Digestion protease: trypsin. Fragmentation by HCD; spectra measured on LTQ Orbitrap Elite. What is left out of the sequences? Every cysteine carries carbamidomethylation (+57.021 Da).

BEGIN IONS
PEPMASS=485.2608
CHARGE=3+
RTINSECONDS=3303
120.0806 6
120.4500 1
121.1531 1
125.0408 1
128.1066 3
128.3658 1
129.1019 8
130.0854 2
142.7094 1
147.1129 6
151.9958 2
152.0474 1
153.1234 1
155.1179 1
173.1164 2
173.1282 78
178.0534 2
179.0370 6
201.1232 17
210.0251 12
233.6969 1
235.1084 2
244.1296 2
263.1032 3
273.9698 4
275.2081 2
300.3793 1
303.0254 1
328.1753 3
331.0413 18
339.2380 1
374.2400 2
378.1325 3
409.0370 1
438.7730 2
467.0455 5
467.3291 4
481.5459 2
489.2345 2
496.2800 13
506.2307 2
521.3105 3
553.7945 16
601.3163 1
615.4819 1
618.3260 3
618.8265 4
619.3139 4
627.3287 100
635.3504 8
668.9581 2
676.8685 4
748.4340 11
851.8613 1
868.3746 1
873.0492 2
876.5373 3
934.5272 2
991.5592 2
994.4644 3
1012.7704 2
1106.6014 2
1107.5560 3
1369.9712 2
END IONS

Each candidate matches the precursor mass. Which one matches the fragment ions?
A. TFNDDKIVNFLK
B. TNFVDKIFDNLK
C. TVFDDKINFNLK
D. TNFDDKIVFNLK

Answer C: TVFDDKINFNLK.

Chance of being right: 99%
Fragment assignments: immonium F 120.0806, y1-H2O 129.1019, y1-NH3 130.0854, y1 147.1129, a2 173.1282, b2 201.1232, int FD-CO 235.1084, int DK 244.1296, int FD 263.1032, y3 374.2400, int FDD 378.1325, y7 2+ 438.7730, y8 2+ 496.2800, y4 521.3105, y9 2+ 553.7945, y5-NH3 618.3260, y10-NH3 2+ 618.8265, y10 2+ 627.3287, y5 635.3504, y11 2+ 676.8685, y6 748.4340, y7 876.5373, y8 991.5592, y9 1106.6014